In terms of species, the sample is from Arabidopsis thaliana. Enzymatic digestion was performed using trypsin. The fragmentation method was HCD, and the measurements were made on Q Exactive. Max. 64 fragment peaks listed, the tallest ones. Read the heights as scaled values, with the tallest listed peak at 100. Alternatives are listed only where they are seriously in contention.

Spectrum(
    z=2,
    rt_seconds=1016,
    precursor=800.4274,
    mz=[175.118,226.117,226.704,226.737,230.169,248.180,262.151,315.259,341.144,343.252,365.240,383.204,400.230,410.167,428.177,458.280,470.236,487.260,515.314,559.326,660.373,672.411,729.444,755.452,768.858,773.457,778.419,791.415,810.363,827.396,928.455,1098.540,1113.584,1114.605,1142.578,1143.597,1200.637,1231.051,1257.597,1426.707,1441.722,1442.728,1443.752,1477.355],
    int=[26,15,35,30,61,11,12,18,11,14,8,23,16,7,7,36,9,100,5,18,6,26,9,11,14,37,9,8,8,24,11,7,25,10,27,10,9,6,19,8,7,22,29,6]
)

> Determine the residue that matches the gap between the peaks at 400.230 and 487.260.
Observed 87.030, residue mass 87.032, matched to serine (S).

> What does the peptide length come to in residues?
The peptide is 12 residues long.

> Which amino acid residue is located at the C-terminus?
It is arginine (R).

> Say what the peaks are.
175.118: y1; 226.117: internal PQ; 230.169: intact tag; 315.259: a1; 341.144: internal PQD; 343.252: b1; 383.204: y3-NH3; 400.230: y3; 428.177: internal PQDS; 458.280: b2; 470.236: y4-NH3; 487.260: y4; 559.326: b3; 672.411: b4; 755.452: b5-H2O; 773.457: b5; 791.415: parent-H2O++; 810.363: y7-NH3; 827.396: y7; 928.455: y8; 1113.584: b8; 1114.605: b8 M+1; 1142.578: y10; 1143.597: y10 M+1; 1200.637: b9; 1257.597: y11

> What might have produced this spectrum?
{"[+229.1629]-IDTLTPQDSPQR": 0.99}